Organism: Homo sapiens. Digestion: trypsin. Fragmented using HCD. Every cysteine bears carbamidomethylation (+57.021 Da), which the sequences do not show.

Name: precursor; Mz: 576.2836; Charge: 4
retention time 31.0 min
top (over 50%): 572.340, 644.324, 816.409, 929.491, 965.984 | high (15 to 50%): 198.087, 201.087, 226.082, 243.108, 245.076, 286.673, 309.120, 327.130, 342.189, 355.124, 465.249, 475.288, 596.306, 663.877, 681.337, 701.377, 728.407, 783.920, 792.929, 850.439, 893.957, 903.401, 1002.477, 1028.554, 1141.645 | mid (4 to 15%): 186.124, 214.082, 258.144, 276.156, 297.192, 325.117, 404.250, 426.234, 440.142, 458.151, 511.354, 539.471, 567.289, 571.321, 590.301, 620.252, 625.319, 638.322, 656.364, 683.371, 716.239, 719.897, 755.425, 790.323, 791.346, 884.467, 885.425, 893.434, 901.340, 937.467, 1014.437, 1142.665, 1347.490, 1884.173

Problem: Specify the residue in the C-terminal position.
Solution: Lysine, K.

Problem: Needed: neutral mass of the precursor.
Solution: The value is 2301.105 Da, the product of (m/z − 1.00728) and 4.

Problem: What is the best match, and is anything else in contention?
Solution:
#1 GNAEGSSDEEGKLVIDEPAKEK, 0.99

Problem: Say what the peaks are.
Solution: int GK 186.124 | int AE 201.087 | b3-NH3 226.082 | b3 243.108 | int DE 245.076 | y2-H2O 258.144 | y2 276.156 | y5++ 286.673 | int PAK 297.192 | y6-H2O++ 342.189 | b4-NH3 355.124 | y3 404.250 | int EPAK 426.234 | y8++ 465.249 | y4 475.288 | y15+++ 567.289 | y10++ 571.321 | y5 572.340 | y16+++ 596.306 | y17+++ 625.319 | y18+++ 644.324 | y12++ 663.877 | y6-H2O 683.371 | y6 701.377 | y13-NH3++ 719.897 | y13++ 728.407 | y14-H2O++ 783.920 | y14++ 792.929 | y7 816.409 | y15++ 850.439 | y16++ 893.957 | y8 929.491 | y17++ 937.467 | y18++ 965.984 | y9 1028.554 | y10 1141.645

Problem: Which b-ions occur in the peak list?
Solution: b3.